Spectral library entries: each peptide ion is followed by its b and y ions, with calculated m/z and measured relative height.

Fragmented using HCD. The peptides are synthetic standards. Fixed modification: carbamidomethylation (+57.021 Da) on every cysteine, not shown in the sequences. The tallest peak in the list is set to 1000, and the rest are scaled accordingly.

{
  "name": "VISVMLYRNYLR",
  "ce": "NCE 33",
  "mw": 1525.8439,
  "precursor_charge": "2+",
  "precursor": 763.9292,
  "peakList": {"175.119": [1000, "y1+"],"213.160": [408, "b2+"],"300.192": [271, "b3+"],"1352.740": [218, "b11+"],"565.309": [173, "y4+"],"657.853": [126, "y10++"],"1239.655": [88, "b10+"],"714.395": [76, "y11++"],"399.260": [76, "b4+"],"1314.699": [65, "y10+"],"962.549": [64, "b8+"],"530.301": [57, "b5+"],"614.337": [48, "y9++"],"288.203": [44, "y2+"],"564.803": [37, "y8++"],"499.283": [30, "y7++"]}
}

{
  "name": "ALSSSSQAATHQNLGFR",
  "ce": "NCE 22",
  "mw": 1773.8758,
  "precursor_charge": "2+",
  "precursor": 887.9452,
  "peakList": {"795.885": [1000, "y15++"],"871.453": [890, "y7+"],"972.501": [846, "y8+"],"1043.538": [769, "y9+"],"734.394": [707, "y6+"],"1114.575": [643, "y10+"],"752.369": [483, "y14++"],"379.209": [461, "y3+"],"1041.496": [431, "b11+"],"732.352": [395, "b8+"],"606.336": [341, "y5+"],"175.119": [339, "y1+"],"1329.666": [284, "y12+"],"1396.682": [242, "b14+"],"1242.634": [239, "y11+"],"904.437": [227, "b10+"],"1169.555": [225, "b12+"],"803.389": [212, "b9+"],"665.337": [200, "y12++"],"492.293": [191, "y4+"],"661.315": [169, "b7+"],"708.853": [155, "y13++"],"1600.771": [148, "b16+"],"322.187": [91, "y2+"],"185.128": [90, "b2+"]}
}

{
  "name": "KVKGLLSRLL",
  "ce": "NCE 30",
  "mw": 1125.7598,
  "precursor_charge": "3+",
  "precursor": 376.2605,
  "peakList": {"488.319": [1000, "y4+"],"601.403": [310, "y5+"],"771.509": [107, "y7+"],"499.840": [101, "y9++"],"450.305": [94, "y8++"],"301.205": [69, "y5++"],"401.287": [61, "y3+"],"526.371": [58, "b5+"],"132.102": [57, "y1+"],"228.171": [40, "b2+"],"441.798": [34, "b8++"],"263.689": [20, "b5++"],"245.186": [19, "y2+"],"413.287": [19, "b4+"],"320.231": [17, "b6++"],"714.487": [15, "y6+"],"244.663": [12, "y4++"],"356.266": [9, "b3+"],"639.455": [3, "b6+"],"357.747": [3, "y6++"],"899.604": [3, "y8+"]}
}

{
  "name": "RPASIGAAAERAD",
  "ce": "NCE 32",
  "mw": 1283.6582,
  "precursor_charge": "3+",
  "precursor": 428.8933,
  "peakList": {"561.263": [1000, "y5+"],"582.336": [771, "b6+"],"632.300": [643, "y6+"],"490.226": [549, "y4+"],"412.230": [508, "b4+"],"653.373": [465, "b7+"],"760.358": [223, "y8+"],"361.183": [162, "y3+"],"525.314": [133, "b5+"],"703.337": [114, "y7+"],"291.672": [104, "b6++"],"724.410": [101, "b8+"],"327.190": [69, "b7++"],"281.135": [54, "y5++"],"316.654": [42, "y6++"],"254.161": [40, "b2+"],"325.198": [40, "b3+"],"134.045": [29, "y1+"],"205.082": [20, "y2+"],"540.799": [17, "b11++"],"362.709": [13, "b8++"],"263.161": [10, "b5++"],"795.447": [6, "b9+"],"352.172": [4, "y7++"],"924.490": [3, "b10+"],"576.318": [2, "b12++"],"873.442": [2, "y9+"]}
}

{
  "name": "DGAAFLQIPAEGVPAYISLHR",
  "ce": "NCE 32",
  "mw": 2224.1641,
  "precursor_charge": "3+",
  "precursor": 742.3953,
  "peakList": {"956.531": [1000, "y8+"],"244.093": [367, "b3+"],"705.380": [315, "y13++"],"478.769": [290, "y8++"],"1409.754": [273, "y13+"],"315.130": [226, "b4+"],"462.198": [152, "b5+"],"788.441": [120, "y6+"],"173.056": [111, "b2+"],"512.294": [108, "y4+"],"816.425": [106, "b8+"],"761.922": [98, "y14++"],"1112.621": [87, "y10+"],"575.282": [86, "b6+"],"625.378": [81, "y5+"],"703.341": [76, "b7+"],"859.478": [64, "y7+"],"175.119": [64, "y1+"],"1241.664": [41, "y11+"],"1312.701": [38, "y12+"],"1170.579": [26, "b12+"],"1055.600": [22, "y9+"],"425.262": [18, "y3+"],"825.952": [15, "y15++"],"312.178": [15, "y2+"],"556.814": [14, "y10++"],"528.303": [13, "y9++"],"882.494": [11, "y16++"],"656.854": [10, "y12++"]}
}

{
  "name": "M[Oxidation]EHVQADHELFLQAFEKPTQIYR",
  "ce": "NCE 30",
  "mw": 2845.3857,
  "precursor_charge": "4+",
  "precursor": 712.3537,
  "peakList": {"712.369": [1000, "y17+++"],"777.425": [361, "y6+"],"547.222": [180, "b9++"],"677.298": [119, "b11++"],"603.764": [114, "b10++"],"877.485": [105, "y14++"],"833.388": [103, "b14++"],"820.943": [102, "y13++"],"797.870": [87, "b13++"],"482.701": [77, "b8++"],"389.216": [74, "y6++"],"747.409": [69, "y12++"],"690.867": [58, "y11++"],"733.840": [54, "b12++"],"827.335": [54, "b7+"],"942.007": [54, "y15++"],"905.520": [53, "y7+"],"857.443": [46, "y21+++"],"453.264": [46, "y7++"],"674.027": [45, "y16+++"],"626.838": [41, "y10++"],"1034.563": [41, "y8+"],"680.373": [34, "y5+"],"513.213": [31, "b4+"],"175.119": [28, "y1+"],"414.144": [27, "b3+"],"811.757": [26, "y20+++"],"778.734": [26, "y19+++"],"1252.668": [25, "y10+"],"591.319": [23, "y9++"],"906.922": [22, "b15++"],"641.271": [20, "b5+"],"1181.631": [20, "y9+"],"338.182": [17, "y2+"],"579.325": [17, "y4+"],"971.444": [15, "b16++"],"451.266": [13, "y3+"],"799.383": [13, "b20+++"],"277.085": [12, "b2+"],"900.457": [11, "y22+++"],"1010.536": [10, "y16++"],"628.340": [9, "y15+++"],"1206.521": [9, "b10+"],"517.785": [8, "y8++"]}
}

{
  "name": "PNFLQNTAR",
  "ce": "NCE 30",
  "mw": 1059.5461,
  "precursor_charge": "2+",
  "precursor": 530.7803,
  "peakList": {"849.458": [1000, "y7+"],"963.501": [805, "y8+"],"589.305": [785, "y5+"],"212.103": [773, "b2+"],"702.389": [652, "y6+"],"359.171": [396, "b3+"],"461.247": [297, "y4+"],"175.119": [94, "y1+"],"347.204": [78, "y3+"],"472.255": [63, "b4+"],"246.156": [60, "y2+"],"600.314": [25, "b5+"],"425.233": [19, "y7++"],"482.254": [19, "y8++"],"351.698": [7, "y6++"],"815.405": [6, "b7+"],"295.156": [5, "y5++"]}
}

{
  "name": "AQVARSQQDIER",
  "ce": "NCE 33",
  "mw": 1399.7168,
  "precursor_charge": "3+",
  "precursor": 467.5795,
  "peakList": {"601.318": [1000, "y10++"],"551.784": [327, "y9++"],"200.103": [172, "b2+"],"417.246": [110, "y3+"],"175.119": [65, "y1+"],"665.347": [52, "y11++"],"532.273": [44, "y4+"],"875.422": [35, "y7+"],"516.265": [29, "y8++"],"660.331": [29, "y5+"],"304.162": [17, "y2+"],"299.171": [12, "b3+"],"788.390": [10, "y6+"],"741.400": [4, "b7+"],"984.486": [2, "b9+"],"209.126": [2, "y3++"]}
}

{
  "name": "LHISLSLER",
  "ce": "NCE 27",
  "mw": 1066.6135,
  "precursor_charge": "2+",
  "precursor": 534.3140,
  "peakList": {"251.150": [1000, "b2+"],"817.478": [962, "y7+"],"477.772": [684, "y8++"],"704.394": [571, "y6+"],"364.234": [307, "b3+"],"504.278": [81, "y4+"],"617.362": [71, "y5+"],"175.119": [46, "y1+"],"451.266": [33, "b4+"],"564.350": [16, "b5+"],"417.246": [15, "y3+"],"954.537": [12, "y8+"],"893.509": [10, "b8+"],"304.162": [10, "y2+"],"651.382": [6, "b6+"],"764.466": [4, "b7+"]}
}

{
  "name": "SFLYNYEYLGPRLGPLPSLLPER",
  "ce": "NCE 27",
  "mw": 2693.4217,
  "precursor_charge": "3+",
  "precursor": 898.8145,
  "peakList": {"1174.126": [1000, "y20++"],"1092.594": [989, "y19++"],"751.446": [817, "y14++"],"235.108": [753, "b2+"],"954.041": [677, "y17++"],"1035.573": [530, "y18++"],"348.192": [517, "b3+"],"889.520": [483, "y16++"],"1230.668": [413, "y21++"],"807.988": [327, "y15++"],"722.935": [263, "y13++"],"811.467": [174, "y7+"],"406.237": [75, "y7++"],"511.255": [64, "b4+"],"788.361": [57, "b6+"],"1078.625": [52, "y10+"],"625.298": [43, "b5+"],"175.119": [42, "y1+"],"1021.604": [32, "y9+"],"714.414": [28, "y6+"],"401.214": [27, "y3+"],"1193.551": [24, "b9+"],"514.298": [23, "y4+"]}
}

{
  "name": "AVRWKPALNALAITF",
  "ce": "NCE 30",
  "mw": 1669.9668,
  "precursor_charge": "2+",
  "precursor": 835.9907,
  "peakList": {"646.385": [1000, "b12++"],"610.867": [489, "b11++"],"702.927": [404, "b13++"],"554.325": [386, "b10++"],"267.134": [346, "y2+"],"641.388": [311, "b5+"],"166.086": [234, "y1+"],"1291.763": [190, "b12+"],"922.562": [180, "b8+"],"327.214": [134, "b3+"],"753.451": [118, "b14++"],"809.478": [115, "b7+"],"1107.642": [101, "b10+"],"1404.847": [97, "b13+"],"513.293": [76, "b4+"],"518.806": [71, "b9++"],"1220.726": [70, "b11+"]}
}

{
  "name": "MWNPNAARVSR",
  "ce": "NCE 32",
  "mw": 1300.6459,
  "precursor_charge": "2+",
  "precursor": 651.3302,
  "peakList": {"318.127": [1000, "b2+"],"435.749": [972, "y8++"],"492.770": [668, "y9++"],"175.119": [627, "y1+"],"870.490": [472, "y8+"],"585.810": [429, "y10++"],"432.170": [384, "b3+"],"1127.542": [214, "b10+"],"984.533": [191, "y9+"],"361.219": [137, "y3+"],"262.151": [90, "y2+"],"773.438": [65, "y7+"],"659.395": [60, "y6+"],"941.441": [56, "b8+"],"588.358": [47, "y5+"],"1040.509": [31, "b9+"],"330.201": [23, "y6++"],"529.223": [21, "b4+"],"785.340": [17, "b7+"]}
}